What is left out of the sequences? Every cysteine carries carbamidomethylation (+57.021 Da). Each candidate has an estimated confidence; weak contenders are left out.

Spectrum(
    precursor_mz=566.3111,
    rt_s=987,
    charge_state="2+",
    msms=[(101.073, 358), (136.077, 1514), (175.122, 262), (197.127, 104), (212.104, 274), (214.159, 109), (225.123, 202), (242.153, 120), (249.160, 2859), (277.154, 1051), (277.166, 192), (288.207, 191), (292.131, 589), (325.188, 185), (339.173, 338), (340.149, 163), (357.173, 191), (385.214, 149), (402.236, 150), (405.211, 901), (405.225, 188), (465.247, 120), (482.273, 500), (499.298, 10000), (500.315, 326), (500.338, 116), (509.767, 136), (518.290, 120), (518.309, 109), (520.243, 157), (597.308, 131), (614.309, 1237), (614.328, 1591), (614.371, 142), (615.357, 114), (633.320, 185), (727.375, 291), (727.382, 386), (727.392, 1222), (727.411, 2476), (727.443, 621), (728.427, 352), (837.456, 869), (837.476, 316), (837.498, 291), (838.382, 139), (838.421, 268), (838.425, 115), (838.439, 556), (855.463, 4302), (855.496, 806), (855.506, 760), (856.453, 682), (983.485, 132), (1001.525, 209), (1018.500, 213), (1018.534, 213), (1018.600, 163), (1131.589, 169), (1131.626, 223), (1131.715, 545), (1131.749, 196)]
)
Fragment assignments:
- 175.122: y1 +R
- 288.207: y2 +L
- 499.298: y4 +PN
- 614.328: y5 +D
- 727.411: y6 +L
- 855.463: y7 +Q
- 1018.534: y8 +Y
- 509.767: y8^2
- 277.154: b2 +LY
- 405.211: b3 +Q
- 518.290: b4 +L
- 633.320: b5 +D
- 385.214: y3-NH3
- 482.273: y4-NH3
- 597.308: y5-NH3
- 837.456: y7-H2O
- 838.439: y7-NH3
- 1001.525: y8-NH3
- 249.160: a2
- 212.104: internal-PN
- 292.131: internal-YQ
- 325.188: internal-PNL
- 520.243: internal-YQLD
- 136.077: immonium Y
Proposed peptides:
1. LYQLDPNLR (prob. 99%)
Modified residues: none
Chemical formula: C51H82N14O15
Calculated mass: 1130.6084 Da
Matched intensity: 71%
Species: Penaeus vannamei
Precursor neutral mass: 1130.608 Da
Residues whose order the peaks leave open: P6-N7

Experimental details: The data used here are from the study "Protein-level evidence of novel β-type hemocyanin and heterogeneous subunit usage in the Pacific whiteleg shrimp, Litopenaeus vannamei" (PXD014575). Origin (species): Penaeus vannamei. Protease for the digest: trypsin. Instrument for these spectra: TripleTOF 5600.